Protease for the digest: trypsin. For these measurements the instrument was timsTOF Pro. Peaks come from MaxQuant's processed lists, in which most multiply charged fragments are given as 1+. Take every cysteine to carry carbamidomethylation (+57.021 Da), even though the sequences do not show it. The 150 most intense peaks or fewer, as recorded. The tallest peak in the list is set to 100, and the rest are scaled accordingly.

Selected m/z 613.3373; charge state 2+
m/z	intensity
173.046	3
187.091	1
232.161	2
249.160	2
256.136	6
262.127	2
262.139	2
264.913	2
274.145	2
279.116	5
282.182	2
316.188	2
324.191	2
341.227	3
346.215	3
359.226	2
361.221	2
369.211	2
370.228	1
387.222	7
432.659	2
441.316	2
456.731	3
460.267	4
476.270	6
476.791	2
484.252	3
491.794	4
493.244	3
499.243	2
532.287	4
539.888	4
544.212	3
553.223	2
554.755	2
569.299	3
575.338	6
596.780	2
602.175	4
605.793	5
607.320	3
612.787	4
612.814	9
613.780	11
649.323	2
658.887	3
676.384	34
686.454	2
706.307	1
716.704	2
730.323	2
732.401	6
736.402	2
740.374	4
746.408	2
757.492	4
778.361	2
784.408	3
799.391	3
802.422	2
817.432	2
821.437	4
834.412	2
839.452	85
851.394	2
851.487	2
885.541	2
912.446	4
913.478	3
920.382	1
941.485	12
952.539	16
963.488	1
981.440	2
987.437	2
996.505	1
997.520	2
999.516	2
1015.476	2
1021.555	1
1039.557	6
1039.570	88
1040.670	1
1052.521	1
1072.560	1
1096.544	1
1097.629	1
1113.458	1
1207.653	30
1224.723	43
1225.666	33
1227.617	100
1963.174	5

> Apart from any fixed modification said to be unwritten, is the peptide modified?
Yes: hydroxyisobutyrylation on K8.

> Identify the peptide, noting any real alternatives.
SVSLYTVK(+86.04)DK 90%

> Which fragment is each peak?
262.14  y2 +DK
476.27  y3 +K(+86.04)
575.34  y4 +V
676.38  y5 +T
839.45  y6 +Y
952.54  y7 +L
1039.57  y8 +S
274.15  b3 +SVS
387.22  b4 +L
821.44  y6-H2O
1021.56  y8-H2O
369.21  b4-H2O
732.40  b7-H2O
359.23  a4
1225.67  parent

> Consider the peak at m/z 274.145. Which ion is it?
The signal at m/z 274.145 is annotated b3: the first 3 residues (SVS), charge 1+.

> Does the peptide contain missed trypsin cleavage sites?
Missed cleavages: none.

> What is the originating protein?
Neurolysin, mitochondrial (Nln, Q91YP2), residues 417 to 426.